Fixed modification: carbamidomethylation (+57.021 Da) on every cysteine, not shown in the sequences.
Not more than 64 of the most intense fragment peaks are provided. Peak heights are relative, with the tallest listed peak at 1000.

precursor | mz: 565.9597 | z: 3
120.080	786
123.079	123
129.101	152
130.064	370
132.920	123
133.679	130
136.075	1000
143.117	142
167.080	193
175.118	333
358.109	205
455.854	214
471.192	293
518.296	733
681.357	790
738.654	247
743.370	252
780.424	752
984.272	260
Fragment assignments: 175.118 y(1) +R | 518.296 y(4) +ETL | 681.357 y(5) +Y | 780.424 y(6) +V | 358.109 b(3)-H2O | 471.192 b(4)-H2O | 136.075 imm. Y
Peptide: EMDLIQSVVYETLR
Reliability: 0.90
Modified residues: none; Formula: C74H122N18O25S; Monoisotopic mass: 1694.8549 Da; Precursor neutral mass: 1694.857 Da; Order not fixed by the main ion series: E1-V8, E11-L13

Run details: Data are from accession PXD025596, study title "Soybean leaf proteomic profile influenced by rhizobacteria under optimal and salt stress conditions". The sample material stems from Glycine max. Soybean seeds were inoculated with the rhizobacteria Rhizobium sp. SL42, Hydrogenophaga sp. SL48, or both, with or without Bradyrhizobium japonicum, and grown under optimal or 150 mM NaCl conditions. Leaf proteomes were compared between inoculated and control plants to study growth promotion and salt stress responses. The sample: material: leaf; setting: growth chamber, vermiculite; time: 28 days after planting. The peptides result from digestion with trypsin. Instrument of acquisition: Q Exactive HF.